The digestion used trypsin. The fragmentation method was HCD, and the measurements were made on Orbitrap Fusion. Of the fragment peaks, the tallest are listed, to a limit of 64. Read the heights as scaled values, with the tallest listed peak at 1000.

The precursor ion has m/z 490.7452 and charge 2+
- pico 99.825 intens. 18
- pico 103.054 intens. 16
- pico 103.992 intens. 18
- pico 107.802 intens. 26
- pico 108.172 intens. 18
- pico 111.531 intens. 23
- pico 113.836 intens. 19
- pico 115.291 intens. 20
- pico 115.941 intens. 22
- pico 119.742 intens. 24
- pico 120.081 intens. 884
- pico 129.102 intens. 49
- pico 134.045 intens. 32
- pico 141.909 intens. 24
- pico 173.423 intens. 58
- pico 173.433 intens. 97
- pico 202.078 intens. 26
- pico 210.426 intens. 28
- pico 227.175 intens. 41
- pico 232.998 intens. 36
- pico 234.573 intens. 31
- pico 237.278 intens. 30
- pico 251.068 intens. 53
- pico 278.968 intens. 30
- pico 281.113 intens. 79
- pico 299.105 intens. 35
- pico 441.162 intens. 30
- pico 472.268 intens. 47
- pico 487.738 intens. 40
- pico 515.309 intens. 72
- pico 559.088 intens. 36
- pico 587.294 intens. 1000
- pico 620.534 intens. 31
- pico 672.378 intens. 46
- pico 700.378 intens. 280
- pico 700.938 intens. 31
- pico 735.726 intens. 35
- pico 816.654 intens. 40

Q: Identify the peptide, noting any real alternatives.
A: RAPFDLFD 0.95

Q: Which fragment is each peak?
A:
imm(F) 120.081
y1 134.045
y2 281.113
b4 472.268
b5 587.294
a6 672.378
b6 700.378